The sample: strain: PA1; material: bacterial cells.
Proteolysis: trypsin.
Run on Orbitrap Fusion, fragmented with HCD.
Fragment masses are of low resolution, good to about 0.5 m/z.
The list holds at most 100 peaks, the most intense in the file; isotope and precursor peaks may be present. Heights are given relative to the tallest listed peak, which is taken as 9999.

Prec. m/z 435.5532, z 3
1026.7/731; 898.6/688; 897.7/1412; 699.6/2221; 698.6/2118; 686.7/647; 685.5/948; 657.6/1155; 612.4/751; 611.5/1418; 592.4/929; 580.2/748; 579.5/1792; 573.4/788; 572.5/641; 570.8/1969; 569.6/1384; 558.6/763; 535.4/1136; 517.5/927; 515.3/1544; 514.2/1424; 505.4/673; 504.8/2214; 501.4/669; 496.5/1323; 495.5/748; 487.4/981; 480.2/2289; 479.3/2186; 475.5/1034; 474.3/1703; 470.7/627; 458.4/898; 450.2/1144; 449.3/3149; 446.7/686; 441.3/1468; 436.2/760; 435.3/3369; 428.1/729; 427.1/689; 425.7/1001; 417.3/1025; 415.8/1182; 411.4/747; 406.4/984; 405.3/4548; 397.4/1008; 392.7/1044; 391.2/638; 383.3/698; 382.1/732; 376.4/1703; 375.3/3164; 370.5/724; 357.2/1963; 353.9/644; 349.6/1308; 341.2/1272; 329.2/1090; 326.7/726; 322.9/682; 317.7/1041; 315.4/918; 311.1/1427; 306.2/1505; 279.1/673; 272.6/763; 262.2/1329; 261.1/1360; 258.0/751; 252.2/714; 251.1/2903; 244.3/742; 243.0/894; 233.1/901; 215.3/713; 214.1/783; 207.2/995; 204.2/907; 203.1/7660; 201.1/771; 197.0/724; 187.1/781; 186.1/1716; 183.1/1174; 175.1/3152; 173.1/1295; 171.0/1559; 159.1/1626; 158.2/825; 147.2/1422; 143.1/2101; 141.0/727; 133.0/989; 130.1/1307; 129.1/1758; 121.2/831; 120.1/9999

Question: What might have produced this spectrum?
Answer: FMEAQSHVSLR
Reliability: 0.99
Close rivals: none

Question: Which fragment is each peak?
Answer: 120.1 [imm. F] | 375.3 [y3] | 175.1 [y1] | 449.3 [y8++] | 251.1 [a2] | 479.3 [b4] | 698.6 [y6] | 579.5 [y10++] | 474.3 [y4] | 306.2 [y5++] | 611.5 [y5] | 897.7 [y8] | 261.1 [b2-H2O] | 158.2 [y1-NH3] | 612.4 [y5 isotope] | 1026.7 [y9] | 898.6 [y8 isotope] | 279.1 [b2]

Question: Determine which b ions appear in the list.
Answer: b2 and b4.